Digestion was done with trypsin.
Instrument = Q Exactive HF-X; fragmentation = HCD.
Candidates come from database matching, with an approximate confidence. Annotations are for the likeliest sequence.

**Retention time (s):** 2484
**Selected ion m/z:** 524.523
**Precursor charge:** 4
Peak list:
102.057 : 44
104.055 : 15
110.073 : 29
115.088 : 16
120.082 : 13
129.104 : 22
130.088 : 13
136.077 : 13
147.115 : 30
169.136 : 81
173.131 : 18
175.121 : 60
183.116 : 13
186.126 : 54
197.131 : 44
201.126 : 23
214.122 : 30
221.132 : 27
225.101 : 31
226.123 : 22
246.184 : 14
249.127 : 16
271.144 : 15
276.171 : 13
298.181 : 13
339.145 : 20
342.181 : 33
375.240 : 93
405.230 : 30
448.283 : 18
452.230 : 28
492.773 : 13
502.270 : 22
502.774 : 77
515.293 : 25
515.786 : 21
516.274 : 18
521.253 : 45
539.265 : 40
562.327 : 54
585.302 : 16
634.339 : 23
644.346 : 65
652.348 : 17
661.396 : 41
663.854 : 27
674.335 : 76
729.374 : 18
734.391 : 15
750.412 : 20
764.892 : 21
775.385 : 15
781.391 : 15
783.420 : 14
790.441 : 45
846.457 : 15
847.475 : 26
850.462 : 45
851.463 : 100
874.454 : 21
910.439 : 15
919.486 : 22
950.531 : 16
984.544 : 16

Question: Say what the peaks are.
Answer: 147.115 = y1 +K; 246.184 = y2 +V; 734.391 = y6; 847.475 = y7 +L; 984.544 = y8 +H; 492.773 = y8(2+); 663.854 = y11(2+) +DQV; 729.374 = y12(2+) +M; 764.892 = y13(2+) +A; 585.302 = y15(3+) +PQ; 214.122 = b2 +NV; 271.144 = b3 +G; 342.181 = b4 +A; 129.104 = y1-18; 130.088 = y1-17; 186.126 = a2; 226.123 = int(GAP); 104.055 = imm(M); 110.073 = imm(H); 136.077 = imm(Y)

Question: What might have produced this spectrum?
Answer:
* NVGAPQAMDQVHLYSTHVK (99%)